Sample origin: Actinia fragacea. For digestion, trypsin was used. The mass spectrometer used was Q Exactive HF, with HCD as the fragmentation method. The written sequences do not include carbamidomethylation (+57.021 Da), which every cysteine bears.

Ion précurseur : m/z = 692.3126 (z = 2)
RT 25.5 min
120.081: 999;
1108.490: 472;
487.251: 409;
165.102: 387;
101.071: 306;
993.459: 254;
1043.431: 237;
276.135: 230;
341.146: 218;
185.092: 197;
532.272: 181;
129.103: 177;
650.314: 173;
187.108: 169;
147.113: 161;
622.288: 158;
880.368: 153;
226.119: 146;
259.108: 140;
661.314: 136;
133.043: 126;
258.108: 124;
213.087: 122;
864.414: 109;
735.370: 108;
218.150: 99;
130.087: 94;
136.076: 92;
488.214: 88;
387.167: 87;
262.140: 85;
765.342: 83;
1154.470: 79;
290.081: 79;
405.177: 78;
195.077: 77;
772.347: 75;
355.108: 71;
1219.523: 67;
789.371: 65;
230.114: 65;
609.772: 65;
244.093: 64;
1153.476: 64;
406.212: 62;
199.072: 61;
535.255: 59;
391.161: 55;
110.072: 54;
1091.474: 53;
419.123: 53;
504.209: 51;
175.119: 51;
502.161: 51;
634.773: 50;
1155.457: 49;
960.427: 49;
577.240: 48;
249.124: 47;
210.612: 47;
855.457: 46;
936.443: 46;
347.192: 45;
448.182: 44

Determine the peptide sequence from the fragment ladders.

The precursor ion (m/z 692.3126, charge 2+) has a neutral mass of 1382.611 Da.

y series | from C-terminus | start H2O + H+ (19.018):
y1 147.113: +128.095 = K
y2 218.150: +71.037 = A
y3 347.192: +129.042 = E
y5 532.272: +185.080 = tentatively A + N, or G + Q, order unknown
y6 661.314: +129.042 = E
y7 789.371: +128.057 = Q
y8 936.443: +147.072 = F
y9 993.459: +57.016 = G
y10 1108.490: +115.031 = a mass that would fit D
Last y ion to MH+: 275.13 = tentatively F + Q, or K + M(+15.99), order unknown

The b series goes from the N-terminus, and its starting value is a proton (1.007):
b2 276.135: +275.128 = tentatively F + Q, or K + M(+15.99), order unknown
b3 391.161: +115.026 = a mass that would fit D
b4 448.182: +57.021 = G

Together the steps give (275.128 Da)(115.026 Da)GFQE(185.080 Da)EAK, with each open stretch written as its mass.

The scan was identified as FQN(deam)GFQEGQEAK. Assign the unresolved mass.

275.128: FQ, 275.127 by calculation
115.026: N(deam), 115.027 by calculation
185.080: GQ, 185.080 by calculation
The whole peptide comes to 1382.610 Da, against 1382.611 measured.

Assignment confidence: 0.99
Peak assignments:
mz,ion
101.071,immonium Q
120.081,immonium F
129.103,y1-18
130.087,y1-17
147.113,y1
218.150,y2
259.108,b2-17
276.135,b2
347.192,y3
387.167,int FQE-18
391.161,b3
405.177,int FQE
448.182,b4
532.272,y5
577.240,b5-18
609.772,y11-18^2+
661.314,y6
772.347,y7-17
789.371,y7
936.443,y8
993.459,y9
1108.490,y10